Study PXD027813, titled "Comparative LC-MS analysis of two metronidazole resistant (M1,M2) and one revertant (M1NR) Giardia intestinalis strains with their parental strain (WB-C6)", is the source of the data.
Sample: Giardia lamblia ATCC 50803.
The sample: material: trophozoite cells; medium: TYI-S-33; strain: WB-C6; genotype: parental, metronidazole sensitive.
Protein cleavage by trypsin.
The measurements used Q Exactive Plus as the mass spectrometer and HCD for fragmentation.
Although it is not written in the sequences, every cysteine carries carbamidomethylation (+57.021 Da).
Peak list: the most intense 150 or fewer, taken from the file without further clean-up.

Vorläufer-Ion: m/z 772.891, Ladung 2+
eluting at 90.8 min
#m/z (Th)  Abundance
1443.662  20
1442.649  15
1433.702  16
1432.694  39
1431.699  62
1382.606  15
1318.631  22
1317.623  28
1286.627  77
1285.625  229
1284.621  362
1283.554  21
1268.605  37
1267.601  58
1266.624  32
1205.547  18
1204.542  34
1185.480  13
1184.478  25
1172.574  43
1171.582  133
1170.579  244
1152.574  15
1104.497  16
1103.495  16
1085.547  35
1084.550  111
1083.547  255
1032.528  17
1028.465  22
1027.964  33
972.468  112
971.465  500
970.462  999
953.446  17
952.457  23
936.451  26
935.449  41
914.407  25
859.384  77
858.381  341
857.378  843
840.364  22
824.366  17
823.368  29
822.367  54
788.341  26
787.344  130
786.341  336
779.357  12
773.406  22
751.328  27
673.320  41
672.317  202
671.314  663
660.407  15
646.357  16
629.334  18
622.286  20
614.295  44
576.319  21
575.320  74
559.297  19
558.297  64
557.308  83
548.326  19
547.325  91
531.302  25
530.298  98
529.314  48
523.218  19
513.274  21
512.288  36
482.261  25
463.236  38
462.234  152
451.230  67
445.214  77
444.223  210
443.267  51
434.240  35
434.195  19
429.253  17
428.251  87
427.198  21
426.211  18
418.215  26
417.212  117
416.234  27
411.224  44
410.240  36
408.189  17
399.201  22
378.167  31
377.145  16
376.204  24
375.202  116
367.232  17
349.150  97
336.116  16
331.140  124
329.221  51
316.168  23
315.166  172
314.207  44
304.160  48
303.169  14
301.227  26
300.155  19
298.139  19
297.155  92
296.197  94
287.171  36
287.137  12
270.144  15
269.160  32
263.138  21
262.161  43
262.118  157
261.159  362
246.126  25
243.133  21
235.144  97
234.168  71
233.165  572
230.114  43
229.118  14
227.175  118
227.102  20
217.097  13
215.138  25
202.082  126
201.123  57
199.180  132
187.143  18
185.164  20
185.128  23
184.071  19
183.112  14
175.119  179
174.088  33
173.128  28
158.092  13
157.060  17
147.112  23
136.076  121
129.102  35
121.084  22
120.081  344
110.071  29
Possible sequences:
* IFNSLLADGYFER (firm)
Formula: C72H105N17O21; Intensity explained: 83%; Cleavages seen: 12 of 12; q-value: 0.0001; Protein: Uncharacterized protein (GL50803_0021628, A8BHN6); Protein positions: 203-215; Protein's organism: Giardia intestinalis; Neutral mass: 1543.767 Da; Order taken from the database: none
Matched peaks: 175.12 [y1], 304.16 [y2], 451.23 [y3], 614.30 [y4], 671.31 [y5], 786.34 [y6], 857.38 [y7], 970.46 [y8], 1083.55 [y9], 1170.58 [y10], 1284.62 [y11], 1431.70 [y12], 261.16 [b2], 375.20 [b3], 462.23 [b4], 575.32 [b5], 158.09 [y1-NH3], 287.14 [y2-NH3], 952.46 [y8-H2O], 1152.57 [y10-H2O], 1267.60 [y11-NH3], 444.22 [b4-H2O], 557.31 [b5-H2O], 558.30 [b5-NH3], 233.17 [a2], 434.24 [a4], 547.33 [a5], 173.13 [int(SL-CO)], 174.09 [int(NS-CO)], 183.11 [int(SL-H2O)], 184.07 [int(NS-H2O)], 185.13 [int(LA)], 199.18 [int(LL-CO)], 201.12 [int(SL)], 202.08 [int(NS)], 227.18 [int(LL)], 262.12 [int(FN)], 296.20 [int(SLL-H2O)], 297.16 [int(NSL-H2O)], 300.16 [int(LAD)], 314.21 [int(SLL)], 315.17 [int(NSL)], 331.14 [int(FNS-H2O)], 336.12 [int(DGY)], 349.15 [int(FNS)], 428.25 [int(NSLL)], 120.08 [Imm-F], 136.08 [Imm-Y], 121.08 [Imm-F iso1], 234.17 [a2 iso1], 262.16 [b2 iso1], 316.17 [int(NSL) iso1], 376.20 [b3 iso1], 429.25 [int(NSLL) iso1], 463.24 [b4 iso1], 548.33 [a5 iso1], 559.30 [b5-NH3 iso1], 576.32 [b5 iso1], 672.32 [y5 iso1], 673.32 [y5 iso2], 787.34 [y6 iso1], 788.34 [y6 iso2], 858.38 [y7 iso1], 859.38 [y7 iso2], 971.47 [y8 iso1], 972.47 [y8 iso2], 1084.55 [y9 iso1], 1085.55 [y9 iso2], 1171.58 [y10 iso1], 1268.61 [y11-NH3 iso1], 1285.63 [y11 iso1], 1286.63 [y11 iso2], 1432.69 [y12 iso1], 1433.70 [y12 iso2]